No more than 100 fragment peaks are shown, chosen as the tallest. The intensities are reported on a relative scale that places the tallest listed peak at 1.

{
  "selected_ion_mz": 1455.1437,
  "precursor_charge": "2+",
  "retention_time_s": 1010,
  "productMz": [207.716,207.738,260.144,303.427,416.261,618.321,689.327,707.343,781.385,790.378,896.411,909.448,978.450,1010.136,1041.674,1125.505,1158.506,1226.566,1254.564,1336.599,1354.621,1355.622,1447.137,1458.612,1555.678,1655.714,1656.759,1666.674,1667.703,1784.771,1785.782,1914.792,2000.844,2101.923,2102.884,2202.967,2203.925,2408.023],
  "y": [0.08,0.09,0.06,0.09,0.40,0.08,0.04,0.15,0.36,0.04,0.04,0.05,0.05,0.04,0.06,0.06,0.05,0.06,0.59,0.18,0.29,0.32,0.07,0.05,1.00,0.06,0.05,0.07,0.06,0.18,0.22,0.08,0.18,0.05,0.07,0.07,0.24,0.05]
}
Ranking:
1. MKSSSSVTTSETQPCTPSSSDYSDLQR (confidence 99%)
Modifications: none
Error: +0.9 ppm
Intensity explained: 82%
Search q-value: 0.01
Protein match: Vasodilator-stimulated phosphoprotein (VASP, P50552)
Species: Homo sapiens
Measured neutral mass: 2908.273 Da
Peak annotations:
- b2, 260.14
- y3, 416.26
- y5, 618.32
- b7-H2O, 689.33
- b7, 707.34
- y6, 781.39
- b8-H2O, 790.38
- y7, 896.41
- b9, 909.45
- b10-H2O, 978.45
- b11, 1125.51
- b12, 1226.57
- y11, 1254.56
- b13-H2O, 1336.60
- b13, 1354.62
- y12, 1355.62
- y13, 1458.61
- y14, 1555.68
- b16, 1655.71
- y15-NH3, 1666.67
- y16, 1784.77
- y16 isotope, 1785.78
- y18, 2000.84
- y19, 2101.92
- y20, 2202.97

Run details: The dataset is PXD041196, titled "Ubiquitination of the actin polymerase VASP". Sample from Homo sapiens. Sample conditions: strain: HEK293; material: immunoprecipitated Myc-VASP gel band; genotype: overexpression of Myc-tagged human VASP; treatment: MG-132; dose: 10 µM; time: 1 h; extract: Myc immunoprecipitation. Proteins were subjected to digestion with trypsin. The instrument in this experiment was Q Exactive HF; ions were fragmented by HCD.